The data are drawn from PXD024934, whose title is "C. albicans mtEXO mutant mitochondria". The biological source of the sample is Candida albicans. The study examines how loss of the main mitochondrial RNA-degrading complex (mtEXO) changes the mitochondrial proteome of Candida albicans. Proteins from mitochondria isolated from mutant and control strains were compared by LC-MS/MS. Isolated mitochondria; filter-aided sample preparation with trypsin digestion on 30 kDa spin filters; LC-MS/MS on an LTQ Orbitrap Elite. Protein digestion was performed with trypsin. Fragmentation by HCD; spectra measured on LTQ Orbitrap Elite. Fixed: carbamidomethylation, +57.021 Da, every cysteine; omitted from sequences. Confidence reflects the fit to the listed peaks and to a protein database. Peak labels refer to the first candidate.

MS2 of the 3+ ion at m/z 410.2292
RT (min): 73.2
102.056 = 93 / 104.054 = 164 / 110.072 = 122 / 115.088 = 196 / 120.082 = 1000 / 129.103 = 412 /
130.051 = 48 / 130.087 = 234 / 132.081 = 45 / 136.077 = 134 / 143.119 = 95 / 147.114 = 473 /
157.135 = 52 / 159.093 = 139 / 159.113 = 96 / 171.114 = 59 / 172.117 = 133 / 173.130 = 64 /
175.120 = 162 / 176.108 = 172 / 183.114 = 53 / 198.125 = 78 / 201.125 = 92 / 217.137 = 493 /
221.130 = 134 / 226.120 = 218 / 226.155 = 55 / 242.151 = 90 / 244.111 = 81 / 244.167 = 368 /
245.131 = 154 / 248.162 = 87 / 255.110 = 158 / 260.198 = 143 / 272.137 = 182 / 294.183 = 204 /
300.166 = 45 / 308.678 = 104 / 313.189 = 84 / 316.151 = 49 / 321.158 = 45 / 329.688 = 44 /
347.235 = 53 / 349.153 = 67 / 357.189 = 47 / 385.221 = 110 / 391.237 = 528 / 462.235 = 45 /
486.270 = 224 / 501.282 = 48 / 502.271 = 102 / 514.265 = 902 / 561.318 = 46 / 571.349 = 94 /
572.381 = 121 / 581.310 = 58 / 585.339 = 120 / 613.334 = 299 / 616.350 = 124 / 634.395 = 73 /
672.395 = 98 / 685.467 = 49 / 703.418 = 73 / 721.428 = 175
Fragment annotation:
  147.114 y1 +K
  294.183 y2 +F
  391.237 y3 +P
  616.350 y5 +PQ
  308.678 y5^2
  272.137 b2 +DR
  385.221 b3 +I
  514.265 b4 +E
  613.334 b5 +V
  129.103 y1-18
  130.087 y1-17
  501.282 y4-18
  502.271 y4-17
  300.166 y5-17^2
  255.110 b2-17
  486.270 a4
  585.339 a5
  198.125 internal-PQ-28
  217.137 internal-PF-28
  226.120 internal-PQ
  245.131 internal-PF
  102.056 Imm-E
  120.082 Imm-F
Interpretation: DRIEVPQPFK (near certain)
PTMs: none | Monoisotopic mass: 1227.6612 Da | Precursor error: +3.7 ppm | Matched intensity: 61% | Bond coverage: 7 of 9 | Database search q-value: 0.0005 | Protein match: 2-oxoglutarate dehydrogenase, mitochondrial (KGD1, A0A1D8PJ26) | Position in protein: 219-228 | Species: Candida albicans